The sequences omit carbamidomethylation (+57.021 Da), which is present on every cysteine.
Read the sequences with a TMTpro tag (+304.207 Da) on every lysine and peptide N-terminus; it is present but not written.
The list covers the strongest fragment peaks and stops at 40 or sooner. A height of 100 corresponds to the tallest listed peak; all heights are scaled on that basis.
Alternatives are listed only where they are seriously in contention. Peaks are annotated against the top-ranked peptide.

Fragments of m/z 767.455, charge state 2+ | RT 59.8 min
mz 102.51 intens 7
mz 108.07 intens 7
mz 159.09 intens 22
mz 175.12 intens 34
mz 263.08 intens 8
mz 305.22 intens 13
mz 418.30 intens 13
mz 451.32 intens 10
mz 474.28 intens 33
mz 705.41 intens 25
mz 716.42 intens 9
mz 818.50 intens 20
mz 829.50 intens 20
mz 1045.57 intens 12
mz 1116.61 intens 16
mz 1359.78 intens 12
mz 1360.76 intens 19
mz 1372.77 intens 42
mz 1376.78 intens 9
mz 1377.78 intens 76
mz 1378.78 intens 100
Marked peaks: 159.09 = immonium W, 175.12 = y1, 305.22 = tag ion, 418.30 = b1, 474.28 = y3, 705.41 = b4, 716.42 = y5, 818.50 = b5, 829.50 = y6, 1045.57 = y8, 1116.61 = y9, 1359.78 = b9
Peptide call: LASELLEWIR (0.99)
Mods: only the fixed ones
Chemical formula: C65[13C]7H117N15[15N]2O19
Calculated monoisotopic mass: 1532.8887 Da
Explained intensity: 45%
Backbone bonds with an ion: 6 of 9
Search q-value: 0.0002
Observed mass: 1532.895 Da
Order not shown by the fragments: S3-E4, L6-E7, W8-I9

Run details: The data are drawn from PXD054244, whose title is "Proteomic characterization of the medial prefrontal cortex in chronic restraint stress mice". Sample source (organism): Mus musculus. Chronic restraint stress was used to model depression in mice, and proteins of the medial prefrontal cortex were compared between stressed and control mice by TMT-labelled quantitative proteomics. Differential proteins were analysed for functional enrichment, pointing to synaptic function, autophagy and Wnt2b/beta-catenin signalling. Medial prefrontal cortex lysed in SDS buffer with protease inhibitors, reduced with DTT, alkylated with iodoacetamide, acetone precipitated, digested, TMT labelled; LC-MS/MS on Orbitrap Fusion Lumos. Sample conditions: material: medial prefrontal cortex. The proteins had been digested by trypsin. What were the spectra measured on? Orbitrap Fusion Lumos.